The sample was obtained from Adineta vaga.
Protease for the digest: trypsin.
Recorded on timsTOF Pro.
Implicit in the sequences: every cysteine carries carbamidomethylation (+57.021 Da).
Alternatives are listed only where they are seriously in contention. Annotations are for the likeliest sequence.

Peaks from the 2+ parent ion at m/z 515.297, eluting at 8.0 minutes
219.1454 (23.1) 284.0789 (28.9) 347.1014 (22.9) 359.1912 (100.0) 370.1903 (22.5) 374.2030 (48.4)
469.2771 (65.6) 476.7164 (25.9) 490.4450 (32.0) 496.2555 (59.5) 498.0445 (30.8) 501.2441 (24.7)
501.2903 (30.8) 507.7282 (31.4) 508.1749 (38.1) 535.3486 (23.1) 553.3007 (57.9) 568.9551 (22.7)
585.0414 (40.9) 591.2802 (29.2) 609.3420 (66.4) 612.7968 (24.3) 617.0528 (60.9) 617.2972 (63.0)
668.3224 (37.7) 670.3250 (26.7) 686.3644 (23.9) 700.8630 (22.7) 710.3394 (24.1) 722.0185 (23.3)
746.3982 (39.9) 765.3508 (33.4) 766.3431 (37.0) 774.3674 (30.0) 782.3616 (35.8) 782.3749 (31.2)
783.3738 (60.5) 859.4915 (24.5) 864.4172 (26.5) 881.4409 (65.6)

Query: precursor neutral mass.
1028.579 Da [(m/z − 1.00728) × 2].

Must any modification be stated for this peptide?
No.

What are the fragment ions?
359.1912 [y3], 496.2555 [y4], 609.3420 [y5], 746.3982 [y6], 859.4915 [y7]

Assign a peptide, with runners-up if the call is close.
1. AVLHIHPDK, probability 95%

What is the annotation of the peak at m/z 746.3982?
Peak m/z 746.3982 -> y6: the last 6 residues (HIHPDK), charge 1+.

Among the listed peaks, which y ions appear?
y3, y4, y5, y6 and y7.

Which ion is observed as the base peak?
It is y3 at m/z 359.1912: the last 3 residues (PDK), charge 1+.